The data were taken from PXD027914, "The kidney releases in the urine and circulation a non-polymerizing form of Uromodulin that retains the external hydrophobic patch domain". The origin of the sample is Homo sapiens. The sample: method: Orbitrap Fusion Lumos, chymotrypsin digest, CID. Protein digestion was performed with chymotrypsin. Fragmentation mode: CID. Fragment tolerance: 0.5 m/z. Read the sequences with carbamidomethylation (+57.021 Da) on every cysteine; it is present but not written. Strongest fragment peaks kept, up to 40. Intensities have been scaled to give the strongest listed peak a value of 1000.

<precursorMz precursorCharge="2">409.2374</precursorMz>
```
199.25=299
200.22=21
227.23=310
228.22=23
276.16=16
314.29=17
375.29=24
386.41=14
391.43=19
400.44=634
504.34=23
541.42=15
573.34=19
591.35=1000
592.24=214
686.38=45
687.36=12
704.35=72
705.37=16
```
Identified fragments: 375.29 y3 +DKL, 504.34 y4 +E, 591.35 y5 +S, 704.35 y6 +L, 227.23 b2 +IL, 314.29 b3 +S, 573.34 y5-H2O, 199.25 a2, 400.44 p-H2O^2+, 592.24 y5 iso1, 705.37 y6 iso1
Proposed peptides:
1) ILSEDKL, strong
Molecular formula: C36H64N8O13 | Precursor error: +1.2 ppm | Intensity explained: 94% | Cleavages seen: 4 of 6 | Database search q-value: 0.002 | Source protein: Napsin-A (NAPSA, O96009) | Protein's organism: Homo sapiens | Peptide ends: one end was not made by the enzyme | Order taken from the database: D5-L7